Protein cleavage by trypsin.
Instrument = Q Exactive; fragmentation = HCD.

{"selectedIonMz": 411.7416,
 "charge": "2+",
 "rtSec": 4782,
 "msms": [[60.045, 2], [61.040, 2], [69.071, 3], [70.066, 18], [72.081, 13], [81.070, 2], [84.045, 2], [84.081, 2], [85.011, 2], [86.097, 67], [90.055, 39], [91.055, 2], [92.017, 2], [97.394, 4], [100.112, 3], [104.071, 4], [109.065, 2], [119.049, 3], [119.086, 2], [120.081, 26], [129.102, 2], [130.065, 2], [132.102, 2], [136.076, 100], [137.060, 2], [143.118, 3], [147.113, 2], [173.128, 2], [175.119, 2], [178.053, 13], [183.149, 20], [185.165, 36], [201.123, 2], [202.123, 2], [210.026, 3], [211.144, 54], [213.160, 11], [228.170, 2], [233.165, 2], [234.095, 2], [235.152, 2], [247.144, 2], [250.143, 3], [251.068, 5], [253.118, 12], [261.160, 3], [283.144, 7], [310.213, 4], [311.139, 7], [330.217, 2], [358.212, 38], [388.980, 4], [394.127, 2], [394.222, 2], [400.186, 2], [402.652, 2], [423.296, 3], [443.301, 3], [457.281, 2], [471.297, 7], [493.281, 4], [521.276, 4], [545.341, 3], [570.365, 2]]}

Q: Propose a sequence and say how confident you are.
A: IVPLFYA, 0.90

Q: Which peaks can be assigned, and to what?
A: 70.066 imm P, 72.081 imm V, 86.097 imm L/I, 90.055 y1, 120.081 imm F, 136.076 imm Y, 183.149 internal-PL-CO, 185.165 a2, 211.144 internal-PL, 213.160 b2, 233.165 internal-LF-CO, 253.118 y2, 261.160 internal-LF, 283.144 internal-FY-CO, 310.213 b3, 311.139 internal-FY, 358.212 internal-PLF, 400.186 y3, 423.296 b4, 457.281 internal-VPLF, 521.276 internal-PLFY, 570.365 b5

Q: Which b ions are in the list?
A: b2, b3, b4 and b5.